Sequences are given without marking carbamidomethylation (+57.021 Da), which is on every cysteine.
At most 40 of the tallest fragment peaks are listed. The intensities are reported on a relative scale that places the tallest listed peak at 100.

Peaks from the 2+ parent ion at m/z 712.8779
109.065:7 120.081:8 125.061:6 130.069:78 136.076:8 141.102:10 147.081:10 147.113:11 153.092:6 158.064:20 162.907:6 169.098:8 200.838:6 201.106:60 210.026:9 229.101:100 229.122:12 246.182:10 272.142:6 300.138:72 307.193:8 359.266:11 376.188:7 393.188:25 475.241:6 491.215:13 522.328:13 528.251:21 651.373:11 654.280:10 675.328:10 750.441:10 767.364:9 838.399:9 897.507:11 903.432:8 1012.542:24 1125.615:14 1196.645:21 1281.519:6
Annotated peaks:
  147.113 y1
  246.182 y2
  359.266 y3
  522.328 y4
  651.373 y5
  750.441 y6
  897.507 y7
  1012.542 y8
  1125.615 y9
  158.064 b1
  229.101 b2
  300.138 b3
  528.251 b5
  903.432 b8
  130.069 a1
  201.106 a2
  272.142 a3
  376.188 internal-LDF
  491.215 internal-DFVE
  120.081 imm F
  136.076 imm Y
ID: [Delta:H(2)C(2)]-MAALDFVEYLVK [0.90]
Modified residues: an acetaldehyde adduct on the N-terminus
Precursor mass error: -0.6 ppm
Explained intensity: 74%
Bond coverage: 11 of 11
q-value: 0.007
Measured neutral mass: 1423.741 Da
Residues the ladder does not order: none

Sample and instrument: The specimen is from Fusarium graminearum. Stress granule-enriched fraction separated by SDS-PAGE; bands excised and trypsin digested; EASY-nLC-1000 with PepMap C18, 90 min gradient; Q Exactive, positive mode, data-dependent top-10 HCD. Experimental condition: extract: stress granule-enriched fraction. Digestion of the proteins employed trypsin. Mass spectrometer used: Q Exactive.